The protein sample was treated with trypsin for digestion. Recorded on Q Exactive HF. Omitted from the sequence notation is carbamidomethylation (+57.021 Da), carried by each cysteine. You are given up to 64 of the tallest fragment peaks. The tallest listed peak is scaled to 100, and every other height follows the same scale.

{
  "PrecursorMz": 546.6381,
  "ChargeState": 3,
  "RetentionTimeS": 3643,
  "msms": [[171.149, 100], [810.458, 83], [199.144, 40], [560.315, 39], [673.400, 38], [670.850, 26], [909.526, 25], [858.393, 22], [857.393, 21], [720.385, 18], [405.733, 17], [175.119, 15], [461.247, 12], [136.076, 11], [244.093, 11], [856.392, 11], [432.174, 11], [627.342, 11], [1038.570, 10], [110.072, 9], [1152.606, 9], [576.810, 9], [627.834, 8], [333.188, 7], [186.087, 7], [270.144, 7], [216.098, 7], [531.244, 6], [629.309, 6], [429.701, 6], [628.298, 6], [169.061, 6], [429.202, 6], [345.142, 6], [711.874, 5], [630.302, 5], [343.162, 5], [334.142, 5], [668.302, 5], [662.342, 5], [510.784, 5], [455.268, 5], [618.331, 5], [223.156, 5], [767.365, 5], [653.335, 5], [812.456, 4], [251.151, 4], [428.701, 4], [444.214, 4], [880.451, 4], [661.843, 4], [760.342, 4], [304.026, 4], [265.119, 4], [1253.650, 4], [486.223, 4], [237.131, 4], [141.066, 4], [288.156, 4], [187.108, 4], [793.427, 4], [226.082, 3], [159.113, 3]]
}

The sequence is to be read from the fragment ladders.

The precursor sits at m/z 546.6381 with charge 3+, so the neutral mass is 1636.892 Da.

Take water plus a proton (19.018) as the start and read the y series from the C-terminus:
y1 175.119: +156.101 = R
y3 333.188: +158.069 = perhaps A + S, or G + T (order unknown)
y4 461.247: +128.059 = Q
y5 560.315: +99.068 = V
y6 673.400: +113.085 = L/I
y7 810.458: +137.058 = H
y8 909.526: +99.068 = V
y9 1038.570: +129.044 = E
y10 1152.606: +114.036 = N
y11 1253.650: +101.044 = T
Final y -> MH+: 384.25 = an unassigned stretch

Result: <384.25>TNEVHLVQ<158.069>R, incomplete where a mass is shown. Mass does not tell L from I, so L stands for either.

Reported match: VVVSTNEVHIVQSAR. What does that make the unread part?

384.25: VVVS, 384.237 by calculation
158.069: SA, 158.069 by calculation
Total: 1636.890 Da calculated, 1636.892 Da from the precursor.

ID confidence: very strong, 99%
Explained peaks: 171.149 [a2], 810.458 [y7], 199.144 [b2], 560.315 [y5], 673.400 [y6], 670.850 [y12^2+], 909.526 [y8], 720.385 [y13^2+], 405.733 [y7^2+], 175.119 [y1], 461.247 [y4], 244.093 [int(NE)], 432.174 [int(STNE)], 1038.570 [y9], 110.072 [imm. H], 1152.606 [y10], 576.810 [y10^2+], 333.188 [y3], 270.144 [int(VST-18)], 216.098 [int(TN)], 345.142 [int(TNE)], 711.874 [y13-17^2+], 343.162 [int(NEV)], 662.342 [y12-17^2+], 510.784 [y9-18^2+], 455.268 [y8^2+], 618.331 [y11-18^2+], 223.156 [int(HI-28)], 251.151 [int(HI)], 661.843 [y12-18^2+], 1253.650 [y11], 288.156 [int(VST)], 187.108 [int(VS)], 793.427 [y7-17], 226.082 [int(NE-18)], 159.113 [int(VS-28)]